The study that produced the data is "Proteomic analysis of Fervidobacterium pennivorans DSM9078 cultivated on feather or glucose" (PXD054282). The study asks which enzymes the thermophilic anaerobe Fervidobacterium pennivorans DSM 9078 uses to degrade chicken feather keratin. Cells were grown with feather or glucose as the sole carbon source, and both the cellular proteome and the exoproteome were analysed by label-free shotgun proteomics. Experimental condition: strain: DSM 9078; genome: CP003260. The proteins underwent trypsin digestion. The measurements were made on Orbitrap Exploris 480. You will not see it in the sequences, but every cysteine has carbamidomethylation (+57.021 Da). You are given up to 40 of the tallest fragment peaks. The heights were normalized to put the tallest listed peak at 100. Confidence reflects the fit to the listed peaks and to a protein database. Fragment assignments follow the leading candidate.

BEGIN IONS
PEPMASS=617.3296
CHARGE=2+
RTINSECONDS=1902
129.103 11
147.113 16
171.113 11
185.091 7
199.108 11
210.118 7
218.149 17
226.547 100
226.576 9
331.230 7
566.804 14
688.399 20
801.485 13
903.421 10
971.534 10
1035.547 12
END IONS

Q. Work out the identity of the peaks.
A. {"147.113": "y1 +K", "218.149": "y2 +A", "331.230": "y3 +I", "688.399": "y7", "801.485": "y8 +I", "1035.547": "y10 +SM(+15.99)", "566.804": "y11^2 +P", "199.108": "b2 +TP", "903.421": "b9", "129.103": "y1-H2O", "171.113": "a2", "185.091": "internal PS"}

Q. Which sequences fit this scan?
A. TPSM(+15.99)ISGNVIAK
Reliability: near certain, 99%

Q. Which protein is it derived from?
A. CBM20 domain-containing protein (Ferpe_1782, H9UE92), residues 429 to 440.